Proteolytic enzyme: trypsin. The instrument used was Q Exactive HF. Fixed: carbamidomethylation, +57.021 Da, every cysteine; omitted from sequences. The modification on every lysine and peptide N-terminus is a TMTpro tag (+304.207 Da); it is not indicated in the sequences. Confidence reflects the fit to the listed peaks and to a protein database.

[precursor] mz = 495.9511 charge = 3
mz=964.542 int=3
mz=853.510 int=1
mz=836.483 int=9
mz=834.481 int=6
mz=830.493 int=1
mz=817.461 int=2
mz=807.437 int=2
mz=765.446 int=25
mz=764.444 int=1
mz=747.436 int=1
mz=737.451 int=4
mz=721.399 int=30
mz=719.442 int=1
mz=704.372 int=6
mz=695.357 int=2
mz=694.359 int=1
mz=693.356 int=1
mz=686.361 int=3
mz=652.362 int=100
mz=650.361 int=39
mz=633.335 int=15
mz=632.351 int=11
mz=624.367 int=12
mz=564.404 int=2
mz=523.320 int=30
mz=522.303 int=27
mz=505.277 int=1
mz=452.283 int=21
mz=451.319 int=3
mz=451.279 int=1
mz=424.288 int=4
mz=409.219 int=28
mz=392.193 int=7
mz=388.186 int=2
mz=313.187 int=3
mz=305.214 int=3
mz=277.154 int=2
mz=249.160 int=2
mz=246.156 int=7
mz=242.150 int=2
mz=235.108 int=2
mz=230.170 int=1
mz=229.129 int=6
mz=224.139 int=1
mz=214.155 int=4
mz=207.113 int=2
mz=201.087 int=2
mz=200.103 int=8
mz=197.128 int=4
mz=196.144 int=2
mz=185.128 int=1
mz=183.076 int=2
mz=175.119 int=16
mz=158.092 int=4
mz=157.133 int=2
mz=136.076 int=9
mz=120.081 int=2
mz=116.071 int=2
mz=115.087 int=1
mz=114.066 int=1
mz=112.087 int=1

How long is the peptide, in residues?
10 residues long.

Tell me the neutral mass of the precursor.
1484.831 Da, found by subtracting 1.00728 from the m/z and multiplying the difference by 3.

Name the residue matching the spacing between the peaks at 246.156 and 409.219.
A difference of 163.063 is observed; it matches tyrosine (Y), residue mass 163.063.

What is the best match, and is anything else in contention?
1) FAELAQIYAR - 0.99

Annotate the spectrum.
imm R-NH3 112.087, imm F 120.081, imm Y 136.076, internal-LA-CO 157.133, y1-NH3 158.092, y1 175.119, internal-AE-H2O 183.076, internal-LA 185.128, internal-AQ 200.103, internal-AE 201.087, internal-YA-CO 207.113, internal-QI-CO 214.155, y2-NH3 229.129, internal-YA 235.108, internal-QI 242.150, y2 246.156, internal-IY-CO 249.160, internal-IY 277.154, intact tag 305.214, internal-LAQ 313.187, y3-NH3 392.193, y3 409.219, a1 424.288, b1 452.283, y4-NH3 505.277, y4 522.303, b2 523.320, a3 624.367, y5-NH3 633.335, y5 650.361, b3 652.362, y6-NH3 704.372, y6 721.399, a4 737.451, b4-H2O 747.436, b4 765.446, y7-NH3 817.461, y7 834.481, b5 836.483, b6 964.542

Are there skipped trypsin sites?
No missed cleavages.